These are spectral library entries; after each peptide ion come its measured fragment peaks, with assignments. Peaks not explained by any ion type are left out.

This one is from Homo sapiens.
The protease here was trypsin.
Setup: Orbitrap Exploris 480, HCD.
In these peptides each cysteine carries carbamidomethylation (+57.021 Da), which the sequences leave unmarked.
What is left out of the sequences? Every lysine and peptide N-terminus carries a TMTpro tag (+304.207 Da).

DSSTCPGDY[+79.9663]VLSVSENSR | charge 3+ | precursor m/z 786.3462
155.0815 8 PG internal
175.1190 15 y1
187.1077 5 SV internal
216.0419 24 Imm-Y(ph)
270.1085 61 PGD internal
315.1108 6 CPG internal
331.0690 5 DY[+79.9663]-CO internal
359.0641 6 DY[+79.9663] internal
376.1946 10 y3
416.0862 6 GDY[+79.9663] internal
420.2414 18 b1
505.2367 8 y4
507.2734 10 b2
513.1384 75 PGDY[+79.9663] internal
575.2421 8 y5-NH3
576.2957 16 b3-H2O
592.2687 61 y5
594.3057 14 b3
612.2067 15 PGDY[+79.9663]V internal
667.3590 7 a4
677.3428 23 b4-H2O
691.3371 23 y6
695.3528 19 b4
725.2901 7 PGDY[+79.9663]VL internal
751.8300 13 y13++
760.3593 7 y7-H2O
778.3691 93 y7
827.3906 14 a5
837.3741 16 b5-H2O
855.3838 100 b5
891.4530 55 y8
990.5219 16 y9
1124.4844 9 b8
1348.5802 6 y11
1502.6554 8 y13
Assignment confidence: confident, 99%

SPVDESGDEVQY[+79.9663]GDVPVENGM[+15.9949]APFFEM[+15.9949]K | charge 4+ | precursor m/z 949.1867
102.0548 32 Imm-E
120.0807 33 Imm-F
169.1333 47 PV-CO internal
173.0555 19 GD internal
197.1282 18 PV internal
216.0417 22 Imm-Y(ph)
217.1333 25 PF-CO internal
228.1341 19 VQ internal
245.0766 35 DE internal
245.1284 17 PF internal
260.0875 25 SGD internal
326.1709 26 PVE internal
344.1004 15 QY[+79.9663]-CO internal
372.0953 20 QY[+79.9663] internal
392.1963 16 PFF internal
392.2461 90 b1
437.7365 15 y4++
440.2141 20 PVEN internal
451.3195 60 y1
471.1639 15 VQY[+79.9663] internal
497.2350 23 PVENG internal
534.3571 19 y2-CH4SO
544.1436 64 QY[+79.9663]GD internal
559.7970 67 y6++
588.3672 97 b3
598.3550 76 y2
644.2705 18 PVENGM[+15.9949] internal
663.3994 30 y3-CH4SO
703.3937 86 b4
727.3978 52 y3
810.4665 30 y4-CH4SO
832.4372 59 b5
874.4664 38 y4
916.9468 31 y13++
917.4481 38 y13++ 13C
919.4683 47 b6
976.4910 16 b7
1054.5881 92 y6-CH4SO
1091.5164 59 b8
1118.5870 99 y6
1125.6260 17 y7-CH4SO
1189.6249 35 y7
1220.5605 86 b9
1319.6270 100 b10
Assignment confidence: confident, 99%

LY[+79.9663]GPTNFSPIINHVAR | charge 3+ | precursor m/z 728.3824
110.0713 11 Imm-H
120.0808 46 Imm-F
136.0757 9 Imm-Y
171.1128 9 VA internal
175.1190 14 y1
183.1493 17 PI-CO internal
211.1440 10 PI internal
216.0421 19 Imm-Y(ph)
234.1236 9 NF-CO internal
235.1079 7 FS internal
237.1349 6 HV internal
262.1187 12 NF internal
349.1508 7 NFS internal
355.2090 8 y6++
418.2986 16 b1
460.2771 10 y8++
482.2836 13 y4
494.7878 5 y9-H2O++
579.3005 6 y5-NH3
589.2842 13 y15+++
596.3266 23 y5
661.3287 33 b2
709.4099 29 y6
718.3495 61 b3
822.4943 12 y7
888.4547 5 a5
898.4388 13 b5-H2O
902.5208 6 y8-NH3
916.4508 8 b5
919.5471 100 y8
1006.5799 28 y9
1012.4843 5 b6-H2O
1030.4928 18 b6
1153.6487 12 y10
Assignment confidence: confident, 99%

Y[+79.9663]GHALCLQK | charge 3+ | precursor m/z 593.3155
110.0712 11 Imm-H
136.0755 3 Imm-Y
216.0418 4 Imm-Y(ph)
246.1269 3 LC-CO internal
274.1216 5 LC internal
305.2144 6 intact tag
371.6656 100 b3++
407.1840 41 b4++
451.3196 20 y1
454.7210 4 b5-H2O++
463.7259 13 b5++
543.7417 13 b6++
548.2438 5 b1
562.3515 12 y2-NH3
579.3782 20 y2
605.2657 4 b2
692.4619 14 y3
742.3232 18 b3
813.3608 5 b4
852.4923 22 y4
926.4438 3 b5
965.5769 9 y5
1036.6123 5 y6
Assignment confidence: confident, 99%

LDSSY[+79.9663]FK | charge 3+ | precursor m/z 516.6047
120.0808 68 Imm-F
136.0759 4 Imm-Y
216.0422 100 Imm-Y(ph)
299.6982 4 y2++
303.0746 6 SY[+79.9663]-CO internal
305.2147 12 intact tag
331.0694 4 SY[+79.9663] internal
390.3042 5 a1
418.2989 15 b1
451.3203 59 y1
533.3258 30 b2
592.3631 5 a3
598.3890 48 y2
602.3473 4 b3-H2O
620.3583 21 b3
679.3954 7 a4
689.3794 43 b4-H2O
707.3900 15 b4
841.4174 5 y3
922.4242 3 a5
932.4110 8 b5-H2O
950.4206 4 b5
Assignment confidence: confident, 99%